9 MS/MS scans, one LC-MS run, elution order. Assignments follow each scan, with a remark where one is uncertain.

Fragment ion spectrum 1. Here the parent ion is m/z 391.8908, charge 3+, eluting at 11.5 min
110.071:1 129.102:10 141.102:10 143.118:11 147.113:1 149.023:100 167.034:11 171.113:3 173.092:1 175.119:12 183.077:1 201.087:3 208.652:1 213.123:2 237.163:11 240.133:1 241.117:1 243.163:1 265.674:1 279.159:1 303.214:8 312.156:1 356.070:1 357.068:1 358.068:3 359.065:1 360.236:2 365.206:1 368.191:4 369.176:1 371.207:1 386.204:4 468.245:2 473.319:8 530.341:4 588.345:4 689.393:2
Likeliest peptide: unassigned
Precursor neutral mass: 1172.651 Da

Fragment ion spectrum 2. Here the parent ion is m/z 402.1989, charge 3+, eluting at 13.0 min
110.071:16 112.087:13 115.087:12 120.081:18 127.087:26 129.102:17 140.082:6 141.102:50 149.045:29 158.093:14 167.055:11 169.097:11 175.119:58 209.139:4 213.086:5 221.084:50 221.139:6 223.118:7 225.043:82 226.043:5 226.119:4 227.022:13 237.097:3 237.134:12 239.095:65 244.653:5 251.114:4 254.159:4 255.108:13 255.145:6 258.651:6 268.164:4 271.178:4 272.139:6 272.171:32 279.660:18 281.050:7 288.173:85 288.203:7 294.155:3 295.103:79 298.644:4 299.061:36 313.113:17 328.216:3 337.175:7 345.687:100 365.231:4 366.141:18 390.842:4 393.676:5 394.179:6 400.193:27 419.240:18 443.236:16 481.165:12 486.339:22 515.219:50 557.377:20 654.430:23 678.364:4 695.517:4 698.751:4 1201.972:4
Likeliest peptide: [Carbamidomethyl]-RADDDRFPR, probability 40%; or RAD[Carbamidomethyl]DDRFPR, probability 30%
Too few site-determining ions to place the modification firmly.
Precursor neutral mass: 1203.575 Da
Assignments for the first candidate: 345.69 [y5^2] | 288.17 [y4^2] | 175.12 [y1] | 515.22 [b4] | 272.17 [y2] | 400.19 [b3] | 120.08 [Imm-F] | 419.24 [y3] | 279.66 [y4-NH3^2] | 158.09 [y1-NH3] | 112.09 [Imm-R-NH3] | 337.18 [y5-NH3^2] | 255.15 [y2-NH3] | 393.68 [b6^2] | 254.16 [y2-H2O]

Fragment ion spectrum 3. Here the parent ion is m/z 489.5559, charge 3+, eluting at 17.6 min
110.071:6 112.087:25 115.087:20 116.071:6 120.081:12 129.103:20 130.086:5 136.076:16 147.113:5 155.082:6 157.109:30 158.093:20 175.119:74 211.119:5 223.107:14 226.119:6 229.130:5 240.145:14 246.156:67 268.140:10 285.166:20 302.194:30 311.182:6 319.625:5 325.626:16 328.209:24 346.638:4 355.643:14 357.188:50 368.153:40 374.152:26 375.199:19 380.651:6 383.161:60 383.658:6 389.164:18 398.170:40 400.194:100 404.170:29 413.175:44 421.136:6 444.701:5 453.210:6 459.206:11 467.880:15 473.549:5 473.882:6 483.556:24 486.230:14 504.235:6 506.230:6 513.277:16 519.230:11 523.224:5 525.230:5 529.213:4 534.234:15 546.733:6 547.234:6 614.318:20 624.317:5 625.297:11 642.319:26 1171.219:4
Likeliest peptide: unassigned
Precursor neutral mass: 1465.646 Da

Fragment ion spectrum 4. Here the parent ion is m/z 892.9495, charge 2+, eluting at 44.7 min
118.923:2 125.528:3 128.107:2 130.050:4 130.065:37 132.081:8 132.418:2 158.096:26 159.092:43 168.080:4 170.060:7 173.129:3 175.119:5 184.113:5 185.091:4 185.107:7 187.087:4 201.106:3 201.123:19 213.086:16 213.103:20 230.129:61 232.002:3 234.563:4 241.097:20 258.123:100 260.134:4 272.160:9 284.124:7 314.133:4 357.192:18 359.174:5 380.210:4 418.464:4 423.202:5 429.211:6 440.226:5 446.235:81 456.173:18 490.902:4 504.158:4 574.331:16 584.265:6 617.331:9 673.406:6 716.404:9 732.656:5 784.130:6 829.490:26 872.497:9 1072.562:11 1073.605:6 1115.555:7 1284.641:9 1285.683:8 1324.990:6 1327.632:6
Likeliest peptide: unknown
Precursor neutral mass: 1783.884 Da

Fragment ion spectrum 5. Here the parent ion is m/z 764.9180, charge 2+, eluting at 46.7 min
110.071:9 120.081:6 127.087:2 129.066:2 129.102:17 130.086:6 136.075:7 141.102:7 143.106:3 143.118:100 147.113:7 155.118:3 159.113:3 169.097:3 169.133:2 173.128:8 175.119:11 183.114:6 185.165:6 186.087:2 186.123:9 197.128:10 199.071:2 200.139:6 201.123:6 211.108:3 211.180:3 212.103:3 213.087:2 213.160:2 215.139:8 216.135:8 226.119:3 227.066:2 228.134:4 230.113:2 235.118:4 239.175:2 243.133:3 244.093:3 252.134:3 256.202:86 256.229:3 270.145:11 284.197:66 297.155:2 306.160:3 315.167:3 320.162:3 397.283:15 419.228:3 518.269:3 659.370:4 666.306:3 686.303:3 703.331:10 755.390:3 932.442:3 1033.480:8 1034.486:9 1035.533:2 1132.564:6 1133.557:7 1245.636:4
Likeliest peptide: [Carbamidomethyl]-ILIVTQTPHYMR, probability 65%
Precursor neutral mass: 1527.821 Da
Assignments: 143.12 [a1] | 256.20 [a2] | 284.20 [b2] | 397.28 [b3] | 175.12 [y1] | 703.33 [y5] | 1034.49 [y8 13C] | 110.07 [Imm-H] | 173.13 [int. VT-CO] | 1033.48 [y8] | 136.08 [Imm-Y] | 201.12 [int. VT] | 185.17 [int. IV-CO] | 183.11 [int. VT-H2O] | 1132.56 [y9] | 235.12 [int. PH] | 1245.64 [y10] | 212.10 [int. TQ-H2O] | 306.16 [y2] | 932.44 [y7] | 686.30 [y5-NH3] | 230.11 [int. TQ] | 213.16 [int. IV]

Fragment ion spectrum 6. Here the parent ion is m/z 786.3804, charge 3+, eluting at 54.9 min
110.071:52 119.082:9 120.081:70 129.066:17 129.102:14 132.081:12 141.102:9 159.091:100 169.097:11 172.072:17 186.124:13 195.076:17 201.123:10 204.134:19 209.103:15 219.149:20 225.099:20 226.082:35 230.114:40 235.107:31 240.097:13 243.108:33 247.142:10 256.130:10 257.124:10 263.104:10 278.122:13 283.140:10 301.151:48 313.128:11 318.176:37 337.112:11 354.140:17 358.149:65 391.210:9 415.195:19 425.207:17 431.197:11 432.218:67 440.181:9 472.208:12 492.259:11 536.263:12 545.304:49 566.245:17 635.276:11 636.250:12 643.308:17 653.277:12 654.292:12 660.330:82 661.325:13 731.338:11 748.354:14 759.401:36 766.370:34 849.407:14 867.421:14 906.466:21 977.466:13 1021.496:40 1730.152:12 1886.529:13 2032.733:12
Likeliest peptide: NGWAHSITQQNVDFVDLNNGK, probability 99%
Theoretical neutral mass: 2356.1196 Da
Bonds covered: 14 of 20
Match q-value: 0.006
Precursor neutral mass: 2356.119 Da
Assignments: 159.09 [Imm-W] | 660.33 [y6] | 120.08 [Imm-F] | 432.22 [y4] | 358.15 [b3] | 110.07 [Imm-H] | 545.30 [y5] | 301.15 [y3-NH3] | 230.11 [int. TQ] | 1021.50 [y9] | 318.18 [y3] | 759.40 [y7] | 766.37 [b7] | 243.11 [int. QN] | 235.11 [int. DF-CO] | 906.47 [y8] | 225.10 [int. HS] | 219.15 [int. FV-CO] | 415.20 [y4-NH3] | 204.13 [y2] | 425.21 [b8-H2O^2] | 643.31 [y6-NH3] | 566.25 [b5] | 172.07 [b2] | 209.10 [int. AH] | 867.42 [b8] | 129.10 [y1-H2O] | 849.41 [b15^2] | 748.35 [b7-H2O] | 977.47 [b9-H2O] | 186.12 [y2-H2O] | 636.25 [b6-NH3] | 653.28 [b6] | 635.28 [b6-H2O] | 263.10 [int. DF] | 257.12 [int. QQ] | 247.14 [int. FV] | 201.12 [int. SI]

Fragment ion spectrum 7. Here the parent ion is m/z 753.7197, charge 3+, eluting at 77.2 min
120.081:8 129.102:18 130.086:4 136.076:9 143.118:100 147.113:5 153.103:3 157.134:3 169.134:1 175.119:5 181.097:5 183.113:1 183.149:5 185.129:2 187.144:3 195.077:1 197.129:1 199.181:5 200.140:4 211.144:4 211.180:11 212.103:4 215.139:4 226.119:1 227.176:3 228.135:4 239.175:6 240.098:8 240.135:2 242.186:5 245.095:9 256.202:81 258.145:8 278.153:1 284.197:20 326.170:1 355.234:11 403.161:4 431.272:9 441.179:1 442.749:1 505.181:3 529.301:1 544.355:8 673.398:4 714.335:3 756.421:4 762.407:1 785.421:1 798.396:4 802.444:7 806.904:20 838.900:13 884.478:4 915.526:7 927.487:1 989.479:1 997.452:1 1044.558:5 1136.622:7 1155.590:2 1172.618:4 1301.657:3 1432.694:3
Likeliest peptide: [Carbamidomethyl]-LLALDPM[Oxidation]MEQEIEEIRQK, probability 60%; or [Carbamidomethyl]-LLALDPMM[Oxidation]EQEIEEIRQK, probability 15%
Too few site-determining ions to place the modification firmly.
Precursor neutral mass: 2258.137 Da
Assignments for the first candidate: 143.12 [a1] | 256.20 [a2] | 806.90 [y13-CH4SO^2] | 284.20 [b2] | 129.10 [y1-H2O] | 838.90 [y13^2] | 355.23 [b3] | 245.10 [int. PM[Oxidation]] | 431.27 [y3] | 258.15 [y2-NH3] | 544.36 [y4] | 915.53 [y7] | 802.44 [y6] | 147.11 [y1] | 1044.56 [y8] | 673.40 [y5] | 130.09 [y1-NH3] | 1172.62 [y9] | 157.13 [int. LA-CO] | 1432.69 [y11] | 505.18 [int. PM[Oxidation]ME] | 1301.66 [y10] | 185.13 [int. LA] | 1155.59 [y9-NH3] | 785.42 [y6-NH3] | 326.17 [int. LDP]

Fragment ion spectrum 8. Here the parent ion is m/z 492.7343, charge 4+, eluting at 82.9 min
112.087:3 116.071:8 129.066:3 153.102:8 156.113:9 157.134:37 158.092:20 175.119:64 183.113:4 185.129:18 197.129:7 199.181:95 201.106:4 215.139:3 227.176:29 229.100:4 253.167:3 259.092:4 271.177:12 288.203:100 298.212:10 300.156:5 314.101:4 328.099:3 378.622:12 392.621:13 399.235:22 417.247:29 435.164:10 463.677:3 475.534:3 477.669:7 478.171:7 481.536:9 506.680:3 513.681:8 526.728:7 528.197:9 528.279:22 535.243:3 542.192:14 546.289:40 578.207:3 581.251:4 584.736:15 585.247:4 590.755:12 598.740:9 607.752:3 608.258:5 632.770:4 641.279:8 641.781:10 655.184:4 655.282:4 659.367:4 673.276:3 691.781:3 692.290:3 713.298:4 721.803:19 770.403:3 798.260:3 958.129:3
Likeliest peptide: LLALDPMMEQEIEEIR with a calcium ion in place of two protons (+37.947 Da); the site is not settled, probability 90%
Precursor neutral mass: 1966.908 Da
Assignments: 288.20 [y2] | 199.18 [a2] | 175.12 [y1] | 546.29 [y4] | 157.13 [int. LA-CO] | 417.25 [y3] | 227.18 [b2] | 399.24 [y3-H2O] | 528.28 [y4-H2O] | 158.09 [y1-NH3] | 721.80 [y11^2] | 185.13 [int. LA] | 271.18 [y2-NH3] | 298.21 [b3] | 300.16 [int. ALD] | 229.10 [int. PM] | 659.37 [y5] | 259.09 [int. EE] | 201.11 [int. PM-CO] | 112.09 [Imm-R-NH3] | 673.28 [y10^2] | 607.75 [y9^2] | 770.40 [y6-H2O]

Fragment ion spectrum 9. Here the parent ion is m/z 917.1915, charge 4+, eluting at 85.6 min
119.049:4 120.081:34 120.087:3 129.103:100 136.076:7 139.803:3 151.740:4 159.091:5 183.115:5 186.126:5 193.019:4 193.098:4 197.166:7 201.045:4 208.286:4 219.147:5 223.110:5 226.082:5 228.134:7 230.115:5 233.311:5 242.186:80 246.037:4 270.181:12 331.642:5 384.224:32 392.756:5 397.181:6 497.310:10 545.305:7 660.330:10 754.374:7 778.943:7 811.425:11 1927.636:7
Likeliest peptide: [Carbamidomethyl]-VINLANEMFGYNGWAHSITQQNVDFVDLNNGK, probability 40%
Precursor neutral mass: 3664.737 Da
Assignments: 129.10 [a1] | 242.19 [a2] | 120.08 [Imm-F] | 384.22 [b3] | 270.18 [b2] | 811.43 [b7] | 660.33 [y6] | 497.31 [b4] | 136.08 [Imm-Y] | 228.13 [int. IN] | 545.31 [y5] | 230.12 [int. TQ] | 159.09 [Imm-W]

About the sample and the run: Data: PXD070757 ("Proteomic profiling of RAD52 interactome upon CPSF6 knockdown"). Species of origin: Homo sapiens. The study maps proteins that co-purify with FLAG-tagged RAD52 in HEK293T cells and asks how the interactome changes when CPSF6 is depleted by shRNA. RAD52-FLAG pulldowns from CPSF6-knockdown and control-shRNA cells are compared, with an empty-vector FLAG pulldown as background control. The sample: strain: HEK293T; material: cells; treatment: RAD52-FLAG bait; extract: anti-FLAG immunoprecipitation. The protein sample was treated with trypsin for digestion. Instrument: Q Exactive; fragmentation: HCD.